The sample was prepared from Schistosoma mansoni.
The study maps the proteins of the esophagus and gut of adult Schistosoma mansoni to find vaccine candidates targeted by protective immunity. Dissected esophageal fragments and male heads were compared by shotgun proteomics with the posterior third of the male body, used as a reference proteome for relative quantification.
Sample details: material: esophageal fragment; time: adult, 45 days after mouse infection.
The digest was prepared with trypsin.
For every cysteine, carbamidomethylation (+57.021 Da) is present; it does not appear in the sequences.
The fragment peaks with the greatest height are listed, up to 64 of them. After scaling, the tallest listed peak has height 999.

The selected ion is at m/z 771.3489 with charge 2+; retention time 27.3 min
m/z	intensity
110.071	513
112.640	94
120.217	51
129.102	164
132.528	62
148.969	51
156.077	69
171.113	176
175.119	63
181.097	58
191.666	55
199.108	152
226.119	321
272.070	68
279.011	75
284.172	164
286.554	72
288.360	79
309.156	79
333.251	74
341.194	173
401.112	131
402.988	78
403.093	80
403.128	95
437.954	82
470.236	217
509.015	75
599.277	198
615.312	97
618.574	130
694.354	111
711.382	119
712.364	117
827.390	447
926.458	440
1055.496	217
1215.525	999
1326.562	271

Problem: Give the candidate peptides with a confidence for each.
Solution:
  TPQCEVDLEEGHK | 99%

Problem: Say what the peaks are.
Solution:
| m/z | ion |
|---|---|
| 284.172 | y2 |
| 341.194 | y3 |
| 470.236 | y4 |
| 599.277 | y5 |
| 712.364 | y6 |
| 827.390 | y7 |
| 926.458 | y8 |
| 1055.496 | y9 |
| 1215.525 | y10 |
| 199.108 | b2 |
| 129.102 | y1-18 |
| 694.354 | y6-18 |
| 1326.562 | y11-17 |
| 181.097 | b2-18 |
| 309.156 | b3-18 |
| 171.113 | a2 |
| 226.119 | internal PQ |
| 110.071 | imm. H |

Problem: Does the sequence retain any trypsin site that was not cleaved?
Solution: None were missed.

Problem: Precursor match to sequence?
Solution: The calculated m/z equals 771.3487; accordingly, the error equals +0.3 ppm.